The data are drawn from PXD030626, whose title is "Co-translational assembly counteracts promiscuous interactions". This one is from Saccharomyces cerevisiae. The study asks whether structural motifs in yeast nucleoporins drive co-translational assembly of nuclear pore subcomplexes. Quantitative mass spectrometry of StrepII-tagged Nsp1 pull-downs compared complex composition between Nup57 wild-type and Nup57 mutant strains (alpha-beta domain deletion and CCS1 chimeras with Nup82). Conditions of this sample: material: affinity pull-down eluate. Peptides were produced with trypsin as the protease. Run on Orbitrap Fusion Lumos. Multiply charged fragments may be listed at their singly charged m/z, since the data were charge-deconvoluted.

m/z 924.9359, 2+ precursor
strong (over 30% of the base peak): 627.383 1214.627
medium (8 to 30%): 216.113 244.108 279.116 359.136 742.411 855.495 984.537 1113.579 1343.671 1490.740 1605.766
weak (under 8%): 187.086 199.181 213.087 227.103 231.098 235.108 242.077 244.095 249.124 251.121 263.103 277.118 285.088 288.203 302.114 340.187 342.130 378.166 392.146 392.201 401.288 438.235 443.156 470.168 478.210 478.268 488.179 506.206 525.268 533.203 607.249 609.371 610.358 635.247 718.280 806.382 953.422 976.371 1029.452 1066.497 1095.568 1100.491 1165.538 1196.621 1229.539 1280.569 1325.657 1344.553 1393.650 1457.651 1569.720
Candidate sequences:
- GWDFETEEIDPELLR [confident]
Mods: none; Molecular formula: C83H121N19O29; Precursor error: -0.3 ppm; Intensity explained: 85%; Source protein: Large ribosomal subunit protein uL18 (RPL5, P26321); Protein positions: 182-196; Measured neutral mass: 1847.857 Da
Interpreted peaks: y5 627.383, y10 1214.627, b3 359.136, y8 984.537, y11 1343.671, y9 1113.579, b2 244.108, y6 742.411, y7 855.495, y12 1490.740, y13 1605.766, a2 216.113, internal-DF-CO 235.108, y11-H2O 1325.657, y3 401.288, internal-DF 263.103, internal-FE 277.118, b5 635.247, y2 288.203, internal-DFE 392.146, internal-WD 302.114, y5-NH3 610.358, y9-H2O 1095.568, y10-H2O 1196.621, internal-DP 213.087, a5 607.249, internal-ET 231.098, internal-DPE 342.130, internal-FE-CO 249.124, b4 506.206, b8-H2O 976.371, internal-FET 378.166, internal-PE 227.103, internal-PEL 340.187, a4 478.210, b6-H2O 718.280, y5-H2O 609.371